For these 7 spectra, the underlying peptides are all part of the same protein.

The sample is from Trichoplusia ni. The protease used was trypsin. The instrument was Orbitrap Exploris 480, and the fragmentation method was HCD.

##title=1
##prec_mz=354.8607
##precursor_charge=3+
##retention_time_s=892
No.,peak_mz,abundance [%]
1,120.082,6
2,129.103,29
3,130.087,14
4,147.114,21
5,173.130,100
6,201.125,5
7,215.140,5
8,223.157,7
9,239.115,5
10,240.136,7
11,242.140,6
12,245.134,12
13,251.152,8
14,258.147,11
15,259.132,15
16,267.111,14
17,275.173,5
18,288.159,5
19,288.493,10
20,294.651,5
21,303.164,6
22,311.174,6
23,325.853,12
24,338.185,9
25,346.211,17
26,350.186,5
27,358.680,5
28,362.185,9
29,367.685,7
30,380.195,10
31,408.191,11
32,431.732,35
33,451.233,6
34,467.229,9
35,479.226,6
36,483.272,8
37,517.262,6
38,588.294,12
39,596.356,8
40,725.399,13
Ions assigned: 147.11 y1; 275.17 y2; 346.21 y3; 483.27 y4; 242.14 y4++; 596.36 y5; 725.40 y6; 431.73 y7++; 288.16 y7+++; 325.85 y8+++; 201.13 b2; 338.19 b3; 467.23 b4; 129.10 y1-H2O; 130.09 y1-NH3; 258.15 y2-NH3; 350.19 b6-H2O++; 173.13 a2; 223.16 int LH-CO; 239.12 int HE-CO; 251.15 int LH; 267.11 int HE; 362.19 int LHE-H2O; 380.20 int LHE; 451.23 int ELHA
Possible identities:
  SLHELHAQK (firm, 99%)

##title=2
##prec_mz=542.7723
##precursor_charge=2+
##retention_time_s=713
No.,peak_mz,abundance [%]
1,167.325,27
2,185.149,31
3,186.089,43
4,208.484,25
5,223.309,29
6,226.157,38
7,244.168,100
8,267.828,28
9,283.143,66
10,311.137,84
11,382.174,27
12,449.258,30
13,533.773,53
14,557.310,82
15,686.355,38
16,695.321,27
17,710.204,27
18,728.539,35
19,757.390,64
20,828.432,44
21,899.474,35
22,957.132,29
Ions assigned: 244.17 y2; 557.31 y6; 686.36 y7; 757.39 y8; 828.43 y9; 899.47 y10; 186.09 b2; 226.16 y2-H2O; 311.14 b4-NH3; 382.17 b5-NH3; 695.32 b9-H2O; 533.77 p-H2O++
Possible identities:
  QGAAAEGGAQPK (firm, 99%)

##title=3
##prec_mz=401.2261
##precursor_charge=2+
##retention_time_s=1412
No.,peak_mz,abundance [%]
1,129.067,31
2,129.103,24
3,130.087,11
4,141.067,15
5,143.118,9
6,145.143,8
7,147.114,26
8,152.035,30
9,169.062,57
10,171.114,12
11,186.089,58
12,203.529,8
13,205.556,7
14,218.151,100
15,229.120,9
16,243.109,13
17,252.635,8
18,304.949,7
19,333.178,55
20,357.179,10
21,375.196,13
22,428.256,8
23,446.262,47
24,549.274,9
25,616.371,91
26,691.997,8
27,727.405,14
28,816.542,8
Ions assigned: 147.11 y1; 218.15 y2; 333.18 y3; 446.26 y4; 616.37 y6; 186.09 b2; 243.11 b3; 129.10 y1-H2O; 130.09 y1-NH3; 428.26 y4-H2O; 727.41 y7-NH3; 169.06 b2-NH3; 143.12 int GL-CO; 171.11 int GL; 229.12 int ID
Possible identities:
  GQGLIDAK (firm, 99%)

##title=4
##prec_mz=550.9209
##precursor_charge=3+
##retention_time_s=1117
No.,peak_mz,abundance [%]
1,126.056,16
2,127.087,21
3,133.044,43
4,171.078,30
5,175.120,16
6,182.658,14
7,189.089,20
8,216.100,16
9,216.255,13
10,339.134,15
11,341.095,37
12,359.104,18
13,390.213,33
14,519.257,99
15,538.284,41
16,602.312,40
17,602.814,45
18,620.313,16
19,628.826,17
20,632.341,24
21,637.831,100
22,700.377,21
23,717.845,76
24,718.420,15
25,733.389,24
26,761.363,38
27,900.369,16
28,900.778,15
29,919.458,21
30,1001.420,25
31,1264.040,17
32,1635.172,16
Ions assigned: 175.12 y1; 390.21 y3; 519.26 y4; 632.34 y5; 733.39 y6; 919.46 y8; 538.28 y9++; 602.31 y10++; 637.83 y11++; 717.85 y12++; 761.36 y13++; 628.83 y11-H2O++; 359.10 b3-H2O; 900.37 b8-H2O; 1001.42 b9-H2O; 189.09 a2; 216.10 int QS; 133.04 imm. C(cam); 602.81 y10++ M+1
Possible identities:
  ESC(+57.02)AQRGETLEQSR (firm, 99%)

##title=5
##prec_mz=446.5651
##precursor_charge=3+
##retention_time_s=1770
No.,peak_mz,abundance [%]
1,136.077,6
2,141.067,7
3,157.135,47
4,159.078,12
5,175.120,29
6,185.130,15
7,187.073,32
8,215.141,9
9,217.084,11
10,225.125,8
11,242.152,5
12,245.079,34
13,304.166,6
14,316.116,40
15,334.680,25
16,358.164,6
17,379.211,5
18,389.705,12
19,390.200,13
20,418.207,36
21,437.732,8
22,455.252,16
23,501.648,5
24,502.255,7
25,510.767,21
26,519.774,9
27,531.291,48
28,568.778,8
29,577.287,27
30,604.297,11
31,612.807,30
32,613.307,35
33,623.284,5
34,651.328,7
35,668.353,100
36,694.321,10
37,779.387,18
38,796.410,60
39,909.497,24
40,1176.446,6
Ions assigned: 175.12 y1; 304.17 y2; 418.21 y3; 531.29 y4; 668.35 y5; 334.68 y5++; 796.41 y6; 909.50 y7; 455.25 y7++; 519.77 y8++; 577.29 y9++; 612.81 y10++; 185.13 b2; 651.33 y5-NH3; 779.39 y6-NH3; 389.71 y6-H2O++; 390.20 y6-NH3++; 510.77 y8-H2O++; 568.78 y9-NH3++; 604.30 y10-NH3++; 157.14 a2; 159.08 int AD-CO; 187.07 int AD; 217.08 int DE-CO; 242.15 int LQ; 245.08 int DE; 316.12 int ADE; 358.16 int DEL; 379.21 int LQH; 613.31 y10++ M+1
Possible identities:
  IADELQHINER (firm, 99%)

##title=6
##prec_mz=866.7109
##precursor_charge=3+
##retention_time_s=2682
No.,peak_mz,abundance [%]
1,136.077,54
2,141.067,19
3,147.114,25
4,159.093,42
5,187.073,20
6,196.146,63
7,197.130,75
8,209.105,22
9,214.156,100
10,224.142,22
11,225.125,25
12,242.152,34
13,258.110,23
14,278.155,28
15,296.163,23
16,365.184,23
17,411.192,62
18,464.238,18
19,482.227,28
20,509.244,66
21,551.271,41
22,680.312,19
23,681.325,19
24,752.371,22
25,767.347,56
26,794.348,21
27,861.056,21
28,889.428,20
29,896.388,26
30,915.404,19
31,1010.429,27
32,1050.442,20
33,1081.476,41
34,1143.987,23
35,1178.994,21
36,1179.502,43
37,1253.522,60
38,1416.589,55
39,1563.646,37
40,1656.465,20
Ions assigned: 147.11 y1; 278.16 y2; 464.24 y3; 551.27 y4; 680.31 y5; 767.35 y6; 896.39 y7; 1010.43 y8; 1081.48 y9; 1253.52 y11; 1416.59 y12; 1563.65 y13; 1050.44 y18++; 1178.99 y21++; 242.15 b2; 224.14 b2-H2O; 225.13 b2-NH3; 296.16 b3-NH3; 411.19 b4-NH3; 482.23 b5-NH3; 681.33 b7-H2O; 752.37 b8-H2O; 889.43 b9-H2O; 509.24 b10-H2O++; 214.16 a2; 861.06 p-NH3+++; 187.07 int AD; 209.11 int AH; 258.11 int ADA; 136.08 imm. Y; 159.09 imm. W; 1179.50 y21++ M+1
Possible identities:
  QLADAAEAHQFYGDANESESWMK (firm, 99%)

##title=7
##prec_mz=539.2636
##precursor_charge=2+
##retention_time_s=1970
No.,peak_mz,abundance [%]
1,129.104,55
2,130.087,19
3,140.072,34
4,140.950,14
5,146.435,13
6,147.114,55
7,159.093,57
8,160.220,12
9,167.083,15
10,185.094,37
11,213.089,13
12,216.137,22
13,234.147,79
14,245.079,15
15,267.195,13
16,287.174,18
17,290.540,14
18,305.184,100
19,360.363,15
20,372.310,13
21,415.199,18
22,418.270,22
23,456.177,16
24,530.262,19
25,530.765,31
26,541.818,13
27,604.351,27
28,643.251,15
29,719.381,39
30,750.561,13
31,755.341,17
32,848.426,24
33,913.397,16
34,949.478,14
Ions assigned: 147.11 y1; 234.15 y2; 305.18 y3; 418.27 y4; 604.35 y5; 719.38 y6; 848.43 y7; 949.48 y8; 129.10 y1-H2O; 130.09 y1-NH3; 216.14 y2-H2O; 287.17 y3-H2O; 213.09 b2-NH3; 456.18 b4-H2O; 643.25 b5-NH3; 755.34 b6-H2O; 530.26 p-H2O++; 245.08 int ED; 415.20 int DWL; 159.09 imm. W
Possible identities:
  QTEDWLASK (firm, 99%)

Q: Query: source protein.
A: Spectrin beta chain, non-erythrocytic 1 isoform X1 (LOC113507246, A0A7E5WZP3).